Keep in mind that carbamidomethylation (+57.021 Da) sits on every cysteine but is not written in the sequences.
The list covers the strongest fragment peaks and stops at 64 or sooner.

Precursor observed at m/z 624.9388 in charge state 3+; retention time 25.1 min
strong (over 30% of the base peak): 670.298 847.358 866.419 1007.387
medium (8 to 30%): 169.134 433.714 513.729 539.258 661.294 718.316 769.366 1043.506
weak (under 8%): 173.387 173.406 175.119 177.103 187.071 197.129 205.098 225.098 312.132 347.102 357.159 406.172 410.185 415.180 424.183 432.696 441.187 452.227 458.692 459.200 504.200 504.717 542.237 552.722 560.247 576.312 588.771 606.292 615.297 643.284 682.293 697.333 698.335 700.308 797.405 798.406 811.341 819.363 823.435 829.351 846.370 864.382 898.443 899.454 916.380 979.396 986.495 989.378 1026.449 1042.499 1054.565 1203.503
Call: SHSFTTGQ(deam)CPVMSYNR, probability 99%
Chemical formula: C78H117N23O27S2; Intensity explained: 82%; Cleavages seen: 13 of 15; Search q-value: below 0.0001; Protein match: Glutathione-independent formaldehyde dehydrogenase (fdhA, A0A0D8FW21); Residues the ladder does not order: S1-H2, Y14-N15
Fragment annotation: 169.134 int. PV-CO, 175.119 y1, 187.071 int. GQ(deam), 197.129 int. PV, 225.098 b2, 312.132 b3, 347.102 int. GQ(deam)C, 357.159 int. CPV, 415.180 b8-H2O++, 424.183 b8++, 433.714 y7++, 441.187 b4-H2O, 452.227 y3, 459.200 b4, 504.200 b9++, 513.729 y8++, 539.258 y4, 542.237 b5-H2O, 552.722 b10++, 560.247 b5, 643.284 b6-H2O, 661.294 b6, 670.298 y5, 700.308 b7-H2O, 718.316 b7, 769.366 y6, 819.363 a8, 829.351 b8-H2O, 847.358 b8, 866.419 y7, 979.396 a9, 989.378 b9-H2O, 1007.387 b9, 1026.449 y8, 1203.503 b11

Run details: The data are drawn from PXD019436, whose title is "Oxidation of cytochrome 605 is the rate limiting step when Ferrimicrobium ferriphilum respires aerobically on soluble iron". Sample organism: Ferrimicrobium acidiphilum DSM 19497. Sample details: run type: fraction series; strain: DSM 19497; material: cells; fraction: basic reverse phase fraction 08. Protease used: trypsin. Spectra were acquired by HCD fragmentation; the instrument was Orbitrap Fusion.